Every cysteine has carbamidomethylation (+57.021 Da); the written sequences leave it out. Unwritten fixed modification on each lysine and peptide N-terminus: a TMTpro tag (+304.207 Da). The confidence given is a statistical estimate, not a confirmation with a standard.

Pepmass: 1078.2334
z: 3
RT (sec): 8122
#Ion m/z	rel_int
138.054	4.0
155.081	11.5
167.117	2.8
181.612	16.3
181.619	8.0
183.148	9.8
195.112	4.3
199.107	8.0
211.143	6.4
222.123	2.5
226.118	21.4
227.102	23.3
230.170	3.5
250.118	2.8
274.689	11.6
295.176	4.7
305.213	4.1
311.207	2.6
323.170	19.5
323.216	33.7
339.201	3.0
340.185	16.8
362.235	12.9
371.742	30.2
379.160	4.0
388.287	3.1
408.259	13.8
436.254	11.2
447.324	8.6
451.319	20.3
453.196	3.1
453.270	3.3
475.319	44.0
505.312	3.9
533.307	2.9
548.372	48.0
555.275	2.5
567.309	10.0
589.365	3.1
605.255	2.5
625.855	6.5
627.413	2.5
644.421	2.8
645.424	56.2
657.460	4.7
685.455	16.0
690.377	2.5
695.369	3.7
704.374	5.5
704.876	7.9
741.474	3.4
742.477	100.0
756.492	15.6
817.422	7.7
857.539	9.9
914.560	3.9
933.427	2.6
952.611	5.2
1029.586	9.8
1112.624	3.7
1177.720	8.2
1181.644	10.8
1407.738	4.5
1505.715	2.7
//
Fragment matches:
451.319 y1 +K
548.372 y2 +P
274.689 y2^2+
645.424 y3 +P
323.216 y3^2+
742.477 y4 +P
371.742 y4^2+
952.611 y6 +PL
1177.720 y9 +PGA
589.365 y9^2+
362.235 b1 +G
475.319 b2 +I
685.455 b4 +PL
756.492 b5 +A
857.539 b6 +T
914.560 b7 +G
1029.586 b8 +D
627.413 y3-H2O
1112.624 b9-H3PO4
1505.715 b12-H3PO4
447.324 a2
657.460 a4
155.081 internal-PG
167.117 internal-PP-CO
183.148 internal-IP-CO
195.112 internal-PP
199.107 internal-PE-CO
211.143 internal-IP
226.118 internal-PGA
227.102 internal-PE
323.170 internal-PGAP
339.201 internal-LPGA
340.185 internal-PEL
436.254 internal-PGAPL
453.196 internal-PEPE
453.270 internal-PELL
533.307 internal-PGAPLP
555.275 internal-PLATGD
305.213 whole tag
Candidates:
#1 GIPLATGDT[Phospho]S[Phospho]PEPELLPGAPLPPPK [99%]
Mods: phosphorylation on T9 and phosphorylation on S10 | Matched intensity: 81% | Bond coverage: 13 of 24 | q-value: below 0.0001 | Protein's organism: Homo sapiens | Stretches of unproven order: P3-L4, T9-L16, P17-A19, P20-L21

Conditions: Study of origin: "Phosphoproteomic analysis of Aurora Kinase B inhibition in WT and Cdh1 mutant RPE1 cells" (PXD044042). The sample was obtained from Homo sapiens. Proteolysis was carried out with trypsin. Spectra from Orbitrap Eclipse, fragmentation method HCD.